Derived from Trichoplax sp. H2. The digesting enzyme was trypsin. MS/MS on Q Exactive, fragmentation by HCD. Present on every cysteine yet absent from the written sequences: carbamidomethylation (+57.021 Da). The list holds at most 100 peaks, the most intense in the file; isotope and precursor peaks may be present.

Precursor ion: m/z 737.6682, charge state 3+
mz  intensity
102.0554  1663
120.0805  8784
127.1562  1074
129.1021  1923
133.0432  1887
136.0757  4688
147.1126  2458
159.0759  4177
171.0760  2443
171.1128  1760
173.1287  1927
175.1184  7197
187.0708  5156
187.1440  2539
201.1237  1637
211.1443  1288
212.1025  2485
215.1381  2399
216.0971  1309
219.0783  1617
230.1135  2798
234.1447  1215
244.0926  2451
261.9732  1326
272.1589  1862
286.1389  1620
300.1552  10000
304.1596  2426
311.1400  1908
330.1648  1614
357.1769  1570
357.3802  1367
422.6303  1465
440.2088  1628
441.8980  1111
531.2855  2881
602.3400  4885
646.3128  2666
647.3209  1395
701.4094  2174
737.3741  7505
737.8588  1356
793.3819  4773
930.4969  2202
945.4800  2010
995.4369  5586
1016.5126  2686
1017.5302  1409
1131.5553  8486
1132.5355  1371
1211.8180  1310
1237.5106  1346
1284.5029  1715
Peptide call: DAIITGLNECESDFDQVER, firm
PTMs: only the fixed ones; Calculated mass: 2209.9797 Da; Matched intensity: 50%; Bonds covered: 9 of 18; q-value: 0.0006; Observed mass: 2209.983 Da
Identified fragments: {"102.0554": "E immonium", "120.0805": "F immonium", "133.0432": "C(cam) immonium", "159.0759": "a_2", "171.1128": "int. GL", "175.1184": "y_1", "187.0708": "b_2", "187.1440": "int. IT-CO", "215.1381": "int. IT", "216.0971": "int. NE-CO", "244.0926": "int. NE", "272.1589": "a_3", "300.1552": "b_3", "304.1596": "y_2", "357.1769": "int. LNE", "531.2855": "y_4", "646.3128": "y_5", "647.3209": "y_5 isotope", "793.3819": "y_6", "995.4369": "y_8", "1284.5029": "y_10"}